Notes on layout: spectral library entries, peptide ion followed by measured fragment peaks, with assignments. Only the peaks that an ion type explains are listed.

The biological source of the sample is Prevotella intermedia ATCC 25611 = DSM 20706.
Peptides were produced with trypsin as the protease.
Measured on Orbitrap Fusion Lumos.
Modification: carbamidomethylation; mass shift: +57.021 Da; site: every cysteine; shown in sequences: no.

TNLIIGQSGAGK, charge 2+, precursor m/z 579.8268
86.10; 26 (Imm-L/I) | 129.07; 11 (internal-GA) | 129.10; 38 (y1-H2O) | 130.09; 6 (y1-NH3) | 147.11; 17 (y1) |
199.07; 6 (b2-NH3) | 204.13; 6 (y2) | 216.10; 96 (b2) | 258.14; 12 (y3-NH3) | 312.16; 8 (b3-NH3) |
329.18; 64 (b3) | 332.19; 7 (y4) | 419.22; 14 (y5) | 442.27; 14 (b4) | 472.29; 6 (y10^2+) |
604.30; 60 (y7) | 717.39; 100 (y8) | 830.47; 38 (y9) | 943.55; 22 (y10)
How sure: 0.99

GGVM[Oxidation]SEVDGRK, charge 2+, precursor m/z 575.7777
129.10; 32 (y1-H2O) | 214.12; 73 (b3) | 360.23; 58 (y3) | 361.15; 24 (b4) | 437.22; 18 (y8-CH4SO^2+) |
437.73; 20 (y8-CH4SO^2+ isotope) | 460.22; 16 (y8-H2O^2+) | 469.22; 45 (y8^2+) | 475.26; 33 (y4) | 486.76; 14 (y9-CH4SO^2+) |
513.23; 11 (b6-CH4SO) | 518.76; 20 (y9^2+) | 543.78; 67 (precursor-CH4SO^2+) | 567.27; 14 (precursor-NH3^2+) | 703.37; 33 (y6) |
772.40; 24 (y7-H2O) | 790.40; 100 (y7) | 873.44; 34 (y8-CH4SO) | 937.44; 31 (y8)
How sure: 0.99

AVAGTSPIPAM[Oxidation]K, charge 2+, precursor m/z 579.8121
86.10; 2 (Imm-L/I) | 129.10; 5 (y1-H2O) | 143.12; 66 (a2) | 147.11; 5 (y1) | 171.11; 52 (b2) |
183.15; 2 (internal-PI-CO) | 211.14; 2 (internal-PI) | 212.10; 4 (internal-AGT-H2O) | 228.13; 3 (internal-VAG) | 230.11; 4 (internal-AGT) |
230.15; 2 (y2-CH4SO) | 242.15; 9 (b3) | 294.15; 7 (y2) | 298.18; 2 (internal-SPI) | 299.17; 4 (b4) |
316.13; 6 (internal-PAM[Oxidation]) | 317.15; 3 (internal-AGTS) | 336.69; 5 (y6^2+) | 365.18; 3 (y3) | 371.20; 2 (y7-H2O^2+) |
380.21; 3 (y7^2+) | 382.21; 3 (b5-H2O) | 398.24; 27 (y4-CH4SO) | 421.73; 3 (y8-H2O^2+) | 444.23; 5 (y4-H2O) |
450.24; 5 (y9-H2O^2+) | 462.24; 100 (y4) | 469.24; 6 (b6-H2O) | 485.75; 6 (y10-H2O^2+) | 575.32; 4 (y5) |
608.38; 11 (y6-CH4SO) | 672.37; 45 (y6) | 679.38; 2 (b8-H2O) | 695.41; 7 (y7-CH4SO) | 759.41; 20 (y7) |
796.46; 3 (y8-CH4SO) | 853.48; 11 (y9-CH4SO) | 860.45; 8 (y8) | 899.47; 3 (y9-H2O) | 917.48; 20 (y9) |
924.51; 19 (y10-CH4SO) | 970.50; 6 (y10-H2O) | 988.51; 35 (y10)
How sure: 0.99